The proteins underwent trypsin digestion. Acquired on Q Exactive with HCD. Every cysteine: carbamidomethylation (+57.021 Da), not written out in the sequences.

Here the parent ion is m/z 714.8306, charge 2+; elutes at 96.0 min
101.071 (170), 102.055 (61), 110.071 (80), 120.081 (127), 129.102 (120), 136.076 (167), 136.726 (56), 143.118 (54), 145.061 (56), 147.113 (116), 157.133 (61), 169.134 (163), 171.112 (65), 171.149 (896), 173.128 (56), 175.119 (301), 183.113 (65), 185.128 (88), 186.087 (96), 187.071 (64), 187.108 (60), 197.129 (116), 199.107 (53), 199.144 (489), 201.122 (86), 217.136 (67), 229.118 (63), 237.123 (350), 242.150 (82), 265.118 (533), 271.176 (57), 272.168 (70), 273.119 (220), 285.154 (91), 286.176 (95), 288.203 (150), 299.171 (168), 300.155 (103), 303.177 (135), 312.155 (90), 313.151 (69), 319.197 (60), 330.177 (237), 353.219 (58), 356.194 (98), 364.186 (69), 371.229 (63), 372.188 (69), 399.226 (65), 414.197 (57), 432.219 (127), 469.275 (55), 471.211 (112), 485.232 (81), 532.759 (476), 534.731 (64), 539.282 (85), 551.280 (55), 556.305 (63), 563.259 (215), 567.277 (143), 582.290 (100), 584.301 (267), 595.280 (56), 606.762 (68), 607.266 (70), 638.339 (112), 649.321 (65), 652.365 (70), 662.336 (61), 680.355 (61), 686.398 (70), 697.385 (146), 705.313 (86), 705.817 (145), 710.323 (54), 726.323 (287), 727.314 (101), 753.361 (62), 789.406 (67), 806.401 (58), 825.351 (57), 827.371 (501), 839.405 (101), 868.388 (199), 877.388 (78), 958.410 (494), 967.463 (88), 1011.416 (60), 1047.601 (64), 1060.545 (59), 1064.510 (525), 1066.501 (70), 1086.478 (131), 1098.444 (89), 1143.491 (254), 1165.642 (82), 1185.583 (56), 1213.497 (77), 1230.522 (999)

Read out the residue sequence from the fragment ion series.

The uncharged mass of the precursor at m/z 714.8306 (2+) is 1427.647 Da.

y ladder (C-terminus first), start = water + proton (19.018):
y1 175.119: +156.101 = R
y2 303.177: +128.058 = Q
y3 432.219: +129.042 = E
y4 563.259: +131.040 = M
y5 726.323: +163.064 = Y
y6 827.371: +101.048 = T
y7 958.410: +131.039 = M
y8 1086.478: +128.068 = Q
y9 1143.491: +57.013 = G
y10 1230.522: +87.031 = S
From the final y ion to the full peptide (MH+): 198.13 = maybe V + V

b-ion ladder, read starting at the N-terminus, from a single proton (1.007):
b2 199.144: +198.137 = maybe V + V
b3 286.176: +87.032 = S

Together the steps give <198.137>SGQMTYMEQR, with each open stretch written as its mass.

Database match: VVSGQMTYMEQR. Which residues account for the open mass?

198.137 = VV (calculated 198.137)
Peptide mass: 1427.654 Da (calculated).

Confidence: almost certain, 99%
Identified fragments: 175.119 y1, 303.177 y2, 432.219 y3, 563.259 y4, 726.323 y5, 827.371 y6, 958.410 y7, 1086.478 y8, 1143.491 y9, 1230.522 y10, 199.144 b2, 286.176 b3, 534.731 y8-H2O^2, 1213.497 y10-NH3, 606.762 y10-H2O^2, 171.149 a2, 273.119 int SGQ, 372.188 int VSGQ, 101.071 imm. Q, 102.055 imm. E, 136.076 imm. Y, 607.266 y10-H2O^2 isotope